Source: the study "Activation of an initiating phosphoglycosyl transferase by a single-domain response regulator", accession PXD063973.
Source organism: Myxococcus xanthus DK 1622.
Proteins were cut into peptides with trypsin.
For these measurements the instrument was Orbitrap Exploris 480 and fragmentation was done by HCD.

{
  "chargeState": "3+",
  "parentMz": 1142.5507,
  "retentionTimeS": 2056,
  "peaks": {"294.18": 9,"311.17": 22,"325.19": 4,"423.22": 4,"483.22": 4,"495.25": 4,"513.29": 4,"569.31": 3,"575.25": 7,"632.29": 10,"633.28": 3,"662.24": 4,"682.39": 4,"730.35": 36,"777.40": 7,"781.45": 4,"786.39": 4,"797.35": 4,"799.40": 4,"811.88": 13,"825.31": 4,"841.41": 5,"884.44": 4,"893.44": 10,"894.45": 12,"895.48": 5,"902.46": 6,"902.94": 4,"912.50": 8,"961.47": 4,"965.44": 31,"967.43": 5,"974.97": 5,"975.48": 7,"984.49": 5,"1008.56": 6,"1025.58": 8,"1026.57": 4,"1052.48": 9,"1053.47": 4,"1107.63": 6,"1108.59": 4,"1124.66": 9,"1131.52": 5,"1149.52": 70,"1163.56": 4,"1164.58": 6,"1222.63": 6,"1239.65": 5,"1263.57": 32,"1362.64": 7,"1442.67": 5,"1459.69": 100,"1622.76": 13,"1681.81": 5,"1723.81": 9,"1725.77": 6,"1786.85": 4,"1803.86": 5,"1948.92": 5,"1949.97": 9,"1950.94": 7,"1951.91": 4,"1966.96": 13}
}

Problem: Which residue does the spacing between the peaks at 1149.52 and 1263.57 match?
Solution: Gap 114.05: asparagine (N), residue mass 114.04.

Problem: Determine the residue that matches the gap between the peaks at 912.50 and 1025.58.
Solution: The spacing comes out at 113.08. That corresponds to leucine or isoleucine (L/I), residue mass 113.08.

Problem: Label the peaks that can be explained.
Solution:
294.18,y2
311.17,PVN internal
325.19,PNI internal
423.22,y3
483.22,y8++
513.29,b9++
569.31,PNIML internal
575.25,y10++
632.29,y11++
730.35,y13++
777.40,b15-H2O++
786.39,b15++
797.35,y6
799.40,b7
811.88,y14++
893.44,b17-H2O++
895.48,b8-NH3
902.46,b17++
912.50,b8
965.44,y8
974.97,b18-H2O++
975.48,b18-NH3++
1008.56,b9-NH3
1025.58,b9
1052.48,y9
1107.63,b10-NH3
1124.66,b10
1131.52,y10-H2O
1149.52,y10
1222.63,b11-NH3
1239.65,b11
1263.57,y11
1362.64,y12
1442.67,y13-NH3
1459.69,y13
1622.76,y14
1723.81,y15
1786.85,b17-NH3
1803.86,b17
1948.92,b18-H2O
1949.97,b18-NH3
1966.96,b18

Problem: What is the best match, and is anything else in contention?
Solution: QSKPNIMLLVDTSGSMTYPVNPSPAC(+57.02)DVEFK (prob. 99%)

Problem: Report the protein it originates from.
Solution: Adventurous gliding motility protein CglB (cglB, Q1D7V5), residues 46 to 76.

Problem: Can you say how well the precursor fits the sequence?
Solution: Calculated m/z 1142.5524 implies an error of -1.5 ppm.

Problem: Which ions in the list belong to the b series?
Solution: b7, b8, b9, b10, b11, b15, b17 and b18.